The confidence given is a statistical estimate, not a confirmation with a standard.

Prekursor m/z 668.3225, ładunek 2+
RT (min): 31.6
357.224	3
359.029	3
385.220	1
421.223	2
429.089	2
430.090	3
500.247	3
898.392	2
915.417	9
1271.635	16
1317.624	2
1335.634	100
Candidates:
* RLDDVSNDVRM(ox) (90%)
Mods: oxidation on M11; Precursor error: +4.2 ppm; Intensity explained: 82%; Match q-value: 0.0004; Source protein: Dynein axonemal assembly factor 5 (DNAAF5, Q86Y56); Organism: Homo sapiens; Observed mass: 1334.630 Da; Order taken from the database: R1-D3, V5-D8, V9-M11
Matched peaks: 1335.634 is parent+ | 915.417 is b8+ | 500.247 is b4+ | 357.224 is a3+ | 421.223 is y3+ | 898.392 is b8-NH3+ | 385.220 is b3+

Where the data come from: The specimen is from Homo sapiens. Sample preparation did not include digestion with a protease. MS instrument: Orbitrap Fusion.